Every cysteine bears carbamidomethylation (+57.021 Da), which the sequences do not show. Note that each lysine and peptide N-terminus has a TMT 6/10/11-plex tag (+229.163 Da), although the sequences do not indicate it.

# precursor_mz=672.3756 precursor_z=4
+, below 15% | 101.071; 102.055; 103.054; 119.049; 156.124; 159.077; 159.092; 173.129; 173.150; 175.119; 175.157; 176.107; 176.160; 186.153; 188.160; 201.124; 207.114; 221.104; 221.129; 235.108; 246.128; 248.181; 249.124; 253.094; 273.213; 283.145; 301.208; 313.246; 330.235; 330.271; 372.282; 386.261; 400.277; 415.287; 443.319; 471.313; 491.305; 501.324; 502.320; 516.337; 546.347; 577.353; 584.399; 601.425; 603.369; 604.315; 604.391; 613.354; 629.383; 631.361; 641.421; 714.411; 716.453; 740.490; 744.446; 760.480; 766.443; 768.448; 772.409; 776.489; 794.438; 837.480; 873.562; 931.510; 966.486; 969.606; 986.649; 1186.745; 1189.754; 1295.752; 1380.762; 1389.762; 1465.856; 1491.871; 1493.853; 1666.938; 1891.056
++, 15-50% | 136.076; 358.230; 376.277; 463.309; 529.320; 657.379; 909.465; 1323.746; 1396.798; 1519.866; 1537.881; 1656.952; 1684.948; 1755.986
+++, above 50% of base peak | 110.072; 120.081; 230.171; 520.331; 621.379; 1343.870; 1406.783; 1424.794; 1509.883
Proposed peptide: AVEQHN[Deamidated]GKTIFAYFTGSK, very high
Mods: deamidation on N6 | Formula: C115[13C]12H195N26[15N]3O34 | Error: -0.1 ppm | Cleavages seen: 17 of 17 | From protein: Thioredoxin domain-containing protein 17 (TXNDC17, Q9BRA2) | Precursor neutral mass: 2685.473 Da | Stretches of unproven order: none
Assigned peaks: Imm-Q = 101.071 | Imm-E = 102.055 | Imm-H = 110.072 | Imm-F = 120.081 | Imm-Y = 136.076 | int(TG) = 159.077 | int(AY-CO) = 207.114 | int(FT-CO) = 221.129 | whole tag = 230.171 | int(AY) = 235.108 | int(FT) = 249.124 | int(HN[Deamidated]) = 253.094 | a1 = 273.213 | b1 = 301.208 | a2 = 372.282 | y1 = 376.277 | b2 = 400.277 | int(GK) = 415.287 | y2 = 463.309 | a3 = 501.324 | y3-H2O = 502.320 | int(GKT) = 516.337 | y3 = 520.331 | b3 = 529.320 | y4-H2O = 603.369 | y4 = 621.379 | a4 = 629.383 | int(N[Deamidated]GKT) = 631.361 | b4 = 657.379 | a5 = 766.443 | y5 = 768.448 | b5 = 794.438 | b6 = 909.465 | y6 = 931.510 | b7 = 966.486 | a8 = 1295.752 | b8 = 1323.746 | a9 = 1396.798 | b9-H2O = 1406.783 | b9 = 1424.794 | a10 = 1509.883 | b10-H2O = 1519.866 | b10 = 1537.881 | a11 = 1656.952 | b11-H2O = 1666.938 | b11 = 1684.948 | b12 = 1755.986

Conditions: The sample derives from Homo sapiens. Conditions of this sample: strain: iPSC line with NKX2-1 GFP and SFTPC tdTomato reporters; material: iPSC-derived alveolar epithelial type 2 cells; genotype: doxycycline-inducible KRAS G12D in AAVS1; extract: whole proteome; tmt mix: doxycycline vs vehicle. Proteolytic enzyme: trypsin. Source instrument: Q Exactive HF-X. Charge deconvolution was applied to those fragments whose charge was readable.